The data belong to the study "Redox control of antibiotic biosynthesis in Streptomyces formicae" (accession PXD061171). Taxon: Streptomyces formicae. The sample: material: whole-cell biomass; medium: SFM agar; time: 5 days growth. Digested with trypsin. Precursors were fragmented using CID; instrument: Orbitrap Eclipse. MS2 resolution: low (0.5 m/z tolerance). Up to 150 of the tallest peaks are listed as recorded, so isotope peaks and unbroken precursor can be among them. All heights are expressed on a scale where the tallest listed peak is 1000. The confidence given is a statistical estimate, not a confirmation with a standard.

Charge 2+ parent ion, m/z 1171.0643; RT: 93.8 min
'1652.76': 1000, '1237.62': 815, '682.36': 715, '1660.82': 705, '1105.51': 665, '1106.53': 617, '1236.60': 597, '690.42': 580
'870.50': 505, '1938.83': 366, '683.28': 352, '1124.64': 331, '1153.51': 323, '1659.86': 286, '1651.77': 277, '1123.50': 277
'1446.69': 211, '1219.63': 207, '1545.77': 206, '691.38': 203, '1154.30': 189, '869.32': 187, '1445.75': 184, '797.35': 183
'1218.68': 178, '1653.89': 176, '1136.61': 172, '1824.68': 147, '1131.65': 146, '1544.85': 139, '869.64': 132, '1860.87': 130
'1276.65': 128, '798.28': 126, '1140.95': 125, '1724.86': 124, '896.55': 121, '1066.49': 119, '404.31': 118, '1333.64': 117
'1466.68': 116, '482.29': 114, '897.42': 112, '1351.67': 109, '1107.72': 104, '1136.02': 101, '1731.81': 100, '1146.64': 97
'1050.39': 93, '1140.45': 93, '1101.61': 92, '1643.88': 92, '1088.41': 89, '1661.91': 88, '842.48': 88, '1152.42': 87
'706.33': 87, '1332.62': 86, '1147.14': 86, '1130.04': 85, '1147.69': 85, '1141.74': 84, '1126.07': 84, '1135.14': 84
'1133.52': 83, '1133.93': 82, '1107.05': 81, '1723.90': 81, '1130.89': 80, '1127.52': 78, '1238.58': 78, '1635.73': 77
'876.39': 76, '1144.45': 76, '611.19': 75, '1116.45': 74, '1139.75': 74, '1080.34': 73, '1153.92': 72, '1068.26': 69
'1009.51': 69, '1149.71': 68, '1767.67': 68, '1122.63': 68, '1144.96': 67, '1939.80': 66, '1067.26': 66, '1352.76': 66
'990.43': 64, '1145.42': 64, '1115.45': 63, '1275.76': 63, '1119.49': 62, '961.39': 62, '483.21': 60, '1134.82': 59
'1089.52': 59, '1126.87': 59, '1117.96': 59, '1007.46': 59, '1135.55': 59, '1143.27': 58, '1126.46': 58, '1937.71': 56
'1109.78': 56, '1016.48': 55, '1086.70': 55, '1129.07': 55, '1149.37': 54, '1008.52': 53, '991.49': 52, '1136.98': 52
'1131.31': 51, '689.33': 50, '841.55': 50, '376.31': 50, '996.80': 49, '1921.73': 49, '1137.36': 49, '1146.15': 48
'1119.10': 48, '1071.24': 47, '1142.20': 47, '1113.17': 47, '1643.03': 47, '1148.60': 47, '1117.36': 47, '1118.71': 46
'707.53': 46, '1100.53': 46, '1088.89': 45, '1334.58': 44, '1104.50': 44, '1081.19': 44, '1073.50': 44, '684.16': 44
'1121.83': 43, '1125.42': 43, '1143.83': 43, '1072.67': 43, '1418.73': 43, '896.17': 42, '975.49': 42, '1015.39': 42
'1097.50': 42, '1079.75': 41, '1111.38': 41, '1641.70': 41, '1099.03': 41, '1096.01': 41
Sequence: [TMTpro]-VNGDWNDLGGIVDAEFC[Carbamidomethyl]R - 99%
Chemical formula: C95[13C]7H154N26[15N]2O33S
Intensity explained: 32%
Backbone bonds with an ion: 13 of 17
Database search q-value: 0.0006
From protein: D-alanyl-D-alanine carboxypeptidase (KY5_2683c, A0A291Q7J8)
Termini: one end was not made by the enzyme
Order taken from the database: N2-D4, F16-R18
Fragment assignments: y(5) at 682.36, b(7) at 1105.51, y(11) at 1236.60, b(4) at 690.42, y(5) isotope at 683.28, b(13) at 1659.86, y(14) at 1651.77, y(10) at 1123.50, y(11)-NH3 at 1219.63, b(4) isotope at 691.38, b(11) at 1445.75, y(6) at 797.35, b(8) at 1218.68, b(12) at 1544.85, y(7) at 896.55, y(9) at 1066.49, b(1) at 404.31, y(12)-H2O at 1333.64, y(3) at 482.29, y(12) at 1351.67, b(10) at 1332.62, b(5) at 876.39, y(4) at 611.19, y(8) at 1009.51, y(12) isotope at 1352.76, b(6) at 990.43, b(9) at 1275.76, a(1) at 376.31